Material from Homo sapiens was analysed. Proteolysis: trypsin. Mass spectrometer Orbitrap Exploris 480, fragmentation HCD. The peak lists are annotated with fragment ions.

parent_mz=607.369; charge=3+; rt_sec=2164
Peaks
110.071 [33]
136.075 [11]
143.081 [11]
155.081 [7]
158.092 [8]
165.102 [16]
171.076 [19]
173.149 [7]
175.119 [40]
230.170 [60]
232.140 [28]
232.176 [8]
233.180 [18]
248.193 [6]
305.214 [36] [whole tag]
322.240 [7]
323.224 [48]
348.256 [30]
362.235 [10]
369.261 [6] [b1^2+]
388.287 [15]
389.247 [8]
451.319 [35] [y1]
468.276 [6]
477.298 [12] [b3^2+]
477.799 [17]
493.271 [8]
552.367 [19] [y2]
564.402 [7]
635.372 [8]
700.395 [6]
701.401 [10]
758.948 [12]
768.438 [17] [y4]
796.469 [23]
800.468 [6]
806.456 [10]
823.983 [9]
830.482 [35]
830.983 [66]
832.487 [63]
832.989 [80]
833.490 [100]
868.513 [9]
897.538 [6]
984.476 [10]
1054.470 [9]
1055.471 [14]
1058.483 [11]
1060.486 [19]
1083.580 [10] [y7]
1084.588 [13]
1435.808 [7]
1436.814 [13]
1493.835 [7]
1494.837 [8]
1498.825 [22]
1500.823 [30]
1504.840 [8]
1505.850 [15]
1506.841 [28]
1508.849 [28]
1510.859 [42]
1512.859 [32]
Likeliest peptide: [TMTpro]-K[TMTpro]SEVSETK[TMTpro]
Chance of being right: 90%
Elemental formula: C61[13C]21H141N13[15N]6O25 | Observed mass: 1819.085 Da